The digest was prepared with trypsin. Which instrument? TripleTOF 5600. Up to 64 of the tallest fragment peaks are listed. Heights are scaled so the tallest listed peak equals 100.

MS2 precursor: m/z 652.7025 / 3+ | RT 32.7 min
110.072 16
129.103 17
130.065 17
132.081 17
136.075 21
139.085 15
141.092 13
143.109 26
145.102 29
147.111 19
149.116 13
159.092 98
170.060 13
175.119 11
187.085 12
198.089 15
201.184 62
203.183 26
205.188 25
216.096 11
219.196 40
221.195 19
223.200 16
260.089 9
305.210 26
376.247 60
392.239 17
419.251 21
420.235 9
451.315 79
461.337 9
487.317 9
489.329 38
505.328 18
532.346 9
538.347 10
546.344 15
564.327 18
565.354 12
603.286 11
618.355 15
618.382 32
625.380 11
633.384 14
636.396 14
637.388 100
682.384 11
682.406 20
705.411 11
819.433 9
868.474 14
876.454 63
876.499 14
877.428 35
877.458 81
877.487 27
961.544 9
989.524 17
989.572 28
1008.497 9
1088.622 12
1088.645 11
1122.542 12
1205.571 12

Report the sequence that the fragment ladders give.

The neutral mass of the precursor (m/z 652.7025, 3+) is 1955.086 Da.

y-ion ladder, read starting at the C-terminus, from H2O plus a proton (19.018):
y1 451.315: +432.297 = K(+304.21)
y2 538.347: +87.032 = S
y3 625.380: +87.033 = S
y4 682.406: +57.026 = G
y5 868.474: +186.068 = W
Gap from the last y ion to MH+: 1087.62 = a gap that this step does not resolve

b ladder, read from the N-terminal end, beginning with a proton (1.007):
b1 392.239: +391.232 = S with the terminal +304.21
b2 505.328: +113.089 = L/I
b3 633.384: +128.056 = Q
b? 1088.622: +455.238 = a gap that this step does not resolve

Result: (+304.21)-SLQ<gap 455.238>WGSSK(+304.21), incomplete where a mass is shown. L stands for leucine or isoleucine, which have the same mass.

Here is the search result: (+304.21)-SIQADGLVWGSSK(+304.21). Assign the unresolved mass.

Gap 455.238 -> ADGLV (455.238)
Peptide mass: 1955.094 Da (calculated).

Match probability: 99%
Fragment assignments:
159.09: imm. W
451.32: y1
305.21: tag ion
682.41: y4
505.33: b2
392.24: b1
868.47: y5
633.38: b3
1088.62: b8
625.38: y3
538.35: y2
487.32: b2-H2O